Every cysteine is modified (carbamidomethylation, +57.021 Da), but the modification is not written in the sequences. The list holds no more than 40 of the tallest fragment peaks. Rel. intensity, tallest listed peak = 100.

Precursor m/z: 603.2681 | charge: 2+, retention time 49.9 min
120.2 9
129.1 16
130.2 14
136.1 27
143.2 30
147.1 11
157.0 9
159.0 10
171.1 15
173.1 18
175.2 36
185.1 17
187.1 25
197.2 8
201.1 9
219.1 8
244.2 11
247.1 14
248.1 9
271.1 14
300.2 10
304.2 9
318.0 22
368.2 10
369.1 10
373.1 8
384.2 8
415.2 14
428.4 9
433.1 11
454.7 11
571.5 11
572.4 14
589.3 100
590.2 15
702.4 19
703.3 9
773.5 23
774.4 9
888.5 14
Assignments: y5 at 589.3, y1 at 175.2, b2 at 187.1, y7 at 773.5, b3 at 318.0, y6 at 702.4, y5 13C at 590.2, y8 at 888.5, b4-H2O at 415.2, b4 at 433.1, a2 at 159.0, b3-H2O at 300.2, y6 13C at 703.3, y7 13C at 774.4
Call: ADMDALPMADR
Est. probability: 99%
Close rivals: -
Mods: none; Explained intensity: 49%; Cleavages seen: 6 of 10; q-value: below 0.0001

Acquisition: Sample species: Mycolicibacterium smegmatis. Recorded for this sample: material: whole cells; medium: Middlebrook 7H9; time: mid-exponential phase (OD600 0.8); genotype: wild type. Digestion was done with trypsin. Note that the instrument was Orbitrap Fusion. Fragment tolerance: 0.5 m/z.